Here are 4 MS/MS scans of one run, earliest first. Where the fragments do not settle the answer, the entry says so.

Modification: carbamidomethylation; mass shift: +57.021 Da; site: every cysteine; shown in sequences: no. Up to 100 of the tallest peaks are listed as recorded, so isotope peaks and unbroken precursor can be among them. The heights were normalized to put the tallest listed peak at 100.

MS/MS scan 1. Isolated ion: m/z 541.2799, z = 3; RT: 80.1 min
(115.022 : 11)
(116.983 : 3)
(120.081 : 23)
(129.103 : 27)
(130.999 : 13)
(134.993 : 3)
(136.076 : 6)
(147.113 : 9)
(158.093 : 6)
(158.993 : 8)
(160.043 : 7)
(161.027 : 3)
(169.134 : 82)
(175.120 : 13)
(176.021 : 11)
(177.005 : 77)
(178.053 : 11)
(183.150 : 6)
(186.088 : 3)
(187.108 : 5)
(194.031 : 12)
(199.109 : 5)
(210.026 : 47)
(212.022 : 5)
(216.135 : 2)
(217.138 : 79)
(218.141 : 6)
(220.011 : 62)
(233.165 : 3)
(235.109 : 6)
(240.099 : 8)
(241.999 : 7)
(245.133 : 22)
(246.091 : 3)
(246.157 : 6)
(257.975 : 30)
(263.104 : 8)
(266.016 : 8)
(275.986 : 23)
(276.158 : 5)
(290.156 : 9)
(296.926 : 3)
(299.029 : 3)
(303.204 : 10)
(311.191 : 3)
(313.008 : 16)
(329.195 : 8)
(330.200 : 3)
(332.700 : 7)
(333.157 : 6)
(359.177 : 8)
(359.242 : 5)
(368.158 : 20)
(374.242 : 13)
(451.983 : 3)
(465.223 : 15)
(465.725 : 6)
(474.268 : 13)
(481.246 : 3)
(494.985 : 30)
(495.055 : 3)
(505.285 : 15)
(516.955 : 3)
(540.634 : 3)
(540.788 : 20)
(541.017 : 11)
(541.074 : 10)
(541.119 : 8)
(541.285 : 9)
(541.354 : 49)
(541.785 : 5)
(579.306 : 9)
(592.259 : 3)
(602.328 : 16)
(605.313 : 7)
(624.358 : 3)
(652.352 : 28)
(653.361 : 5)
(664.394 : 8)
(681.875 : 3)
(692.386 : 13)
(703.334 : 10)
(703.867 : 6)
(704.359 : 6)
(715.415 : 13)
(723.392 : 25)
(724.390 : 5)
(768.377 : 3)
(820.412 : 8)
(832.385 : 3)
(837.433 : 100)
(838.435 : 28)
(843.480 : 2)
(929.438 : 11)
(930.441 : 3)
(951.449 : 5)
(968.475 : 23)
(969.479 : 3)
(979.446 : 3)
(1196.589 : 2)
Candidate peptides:
* VREHGLPEDADNLR at M+1 (prob. 40%)
Precursor neutral mass: 1620.818 Da (M+1 peak)
Identified fragments: 120.081 -> b2-NH3^2, 158.093 -> y1-NH3, 175.120 -> y1, 290.156 -> b5^2, 465.223 -> y8^2, 465.725 -> y8^2+i, 579.306 -> b5, 664.394 -> a6, 692.386 -> b6, 703.334 -> y6, 832.385 -> y7, 929.438 -> y8, 930.441 -> y8+i

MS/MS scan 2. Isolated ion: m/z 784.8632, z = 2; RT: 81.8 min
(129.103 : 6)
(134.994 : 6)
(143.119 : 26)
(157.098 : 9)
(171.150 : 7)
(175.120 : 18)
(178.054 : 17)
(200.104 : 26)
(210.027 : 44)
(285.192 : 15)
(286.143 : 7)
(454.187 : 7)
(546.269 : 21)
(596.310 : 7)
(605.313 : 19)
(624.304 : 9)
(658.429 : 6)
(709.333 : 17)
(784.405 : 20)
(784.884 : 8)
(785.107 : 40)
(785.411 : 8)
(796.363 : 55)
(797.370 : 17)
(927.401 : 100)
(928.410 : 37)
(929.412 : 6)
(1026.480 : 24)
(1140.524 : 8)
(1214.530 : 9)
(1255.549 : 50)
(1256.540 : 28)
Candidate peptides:
* AAGIDNVMSYGENAR at M+1 (prob. 99%)
Matched intensity: 58%; Backbone bonds with an ion: 9 of 14; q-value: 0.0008; Precursor neutral mass: 1567.712 Da (M+1 peak)
Identified fragments: 175.120 -> y1, 200.104 -> b3, 286.143 -> GID internal, 546.269 -> y5, 624.304 -> b7-NH3, 709.333 -> y6, 796.363 -> y7, 797.370 -> y7+i, 927.401 -> y8, 928.410 -> y8+i, 929.412 -> y8+2i, 1026.480 -> y9, 1140.524 -> y10, 1255.549 -> y11

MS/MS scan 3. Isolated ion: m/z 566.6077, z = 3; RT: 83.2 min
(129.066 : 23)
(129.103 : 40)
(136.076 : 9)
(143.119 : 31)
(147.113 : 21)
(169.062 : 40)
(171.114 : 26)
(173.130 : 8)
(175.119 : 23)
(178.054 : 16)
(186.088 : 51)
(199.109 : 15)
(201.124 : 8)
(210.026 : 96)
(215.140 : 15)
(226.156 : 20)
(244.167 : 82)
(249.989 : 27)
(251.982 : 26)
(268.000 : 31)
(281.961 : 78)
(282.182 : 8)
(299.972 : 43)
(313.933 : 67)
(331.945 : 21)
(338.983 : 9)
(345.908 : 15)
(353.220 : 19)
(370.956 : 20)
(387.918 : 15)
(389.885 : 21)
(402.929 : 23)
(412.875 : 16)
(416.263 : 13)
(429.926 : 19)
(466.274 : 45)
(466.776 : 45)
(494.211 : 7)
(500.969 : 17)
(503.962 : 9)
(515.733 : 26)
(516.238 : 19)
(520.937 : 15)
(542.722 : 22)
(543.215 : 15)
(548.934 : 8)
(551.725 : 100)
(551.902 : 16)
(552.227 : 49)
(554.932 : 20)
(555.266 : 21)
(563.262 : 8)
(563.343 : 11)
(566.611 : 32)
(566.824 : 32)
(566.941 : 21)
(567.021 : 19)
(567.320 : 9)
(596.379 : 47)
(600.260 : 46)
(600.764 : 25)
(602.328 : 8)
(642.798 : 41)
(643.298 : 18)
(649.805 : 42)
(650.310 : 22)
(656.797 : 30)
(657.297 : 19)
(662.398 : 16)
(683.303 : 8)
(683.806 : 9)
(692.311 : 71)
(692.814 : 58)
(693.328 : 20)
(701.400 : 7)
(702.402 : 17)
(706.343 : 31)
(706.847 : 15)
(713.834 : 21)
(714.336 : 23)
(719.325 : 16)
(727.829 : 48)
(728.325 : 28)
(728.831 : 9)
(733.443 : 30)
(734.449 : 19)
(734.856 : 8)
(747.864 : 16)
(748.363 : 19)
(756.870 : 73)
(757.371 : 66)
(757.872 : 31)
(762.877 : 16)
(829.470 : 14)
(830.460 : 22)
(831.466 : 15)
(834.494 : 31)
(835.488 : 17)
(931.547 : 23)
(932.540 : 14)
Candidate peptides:
* GQTLVAYSEDPIAAPK, carrying a calcium ion in place of two protons (+37.947 Da) at an undetermined site (prob. 90%)
Precursor neutral mass: 1696.801 Da
Identified fragments: 129.103 -> y1-H2O, 136.076 -> Imm-Y, 147.113 -> y1, 169.062 -> b2-NH3, 186.088 -> b2, 226.156 -> y2-H2O, 244.167 -> y2, 282.182 -> PIA internal, 353.220 -> PIAA internal, 566.611 -> precursor^3, 566.941 -> precursor^3+i, 596.379 -> y6, 649.805 -> y12^2, 650.310 -> y12^2+i, 706.343 -> y13^2, 706.847 -> y13^2+i, 747.864 -> y14-H2O^2, 748.363 -> y14-NH3^2, 756.870 -> y14^2, 757.371 -> y14^2+i, 757.872 -> y14^2+2i

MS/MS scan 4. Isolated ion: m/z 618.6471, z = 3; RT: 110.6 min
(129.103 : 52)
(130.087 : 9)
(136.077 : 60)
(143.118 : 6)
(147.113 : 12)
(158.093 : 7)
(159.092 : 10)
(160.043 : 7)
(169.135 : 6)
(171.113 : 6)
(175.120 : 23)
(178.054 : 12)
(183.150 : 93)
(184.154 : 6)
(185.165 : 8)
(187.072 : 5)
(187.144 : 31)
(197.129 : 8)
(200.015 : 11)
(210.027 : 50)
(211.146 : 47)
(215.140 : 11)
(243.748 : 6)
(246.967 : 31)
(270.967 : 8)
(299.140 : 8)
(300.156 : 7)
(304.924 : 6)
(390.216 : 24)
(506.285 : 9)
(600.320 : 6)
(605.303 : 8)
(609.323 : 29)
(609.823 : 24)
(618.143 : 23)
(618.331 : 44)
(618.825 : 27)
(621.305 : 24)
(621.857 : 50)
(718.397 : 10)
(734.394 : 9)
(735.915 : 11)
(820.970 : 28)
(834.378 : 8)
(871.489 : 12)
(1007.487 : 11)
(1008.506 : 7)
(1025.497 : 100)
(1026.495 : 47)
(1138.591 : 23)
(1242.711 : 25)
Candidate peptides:
* ERFTALQSGEIDMLSR at M+1 (prob. 90%)
Matched intensity: 9%; Backbone bonds with an ion: 7 of 15; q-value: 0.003; Precursor neutral mass: 1852.919 Da (M+1 peak)
Identified fragments: 158.093 -> y1-NH3, 175.120 -> y1, 506.285 -> y4, 605.303 -> b5, 621.305 -> y5, 718.397 -> b6, 734.394 -> y6, 1007.487 -> y9

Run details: Digested with trypsin. Acquisition was done on Q Exactive.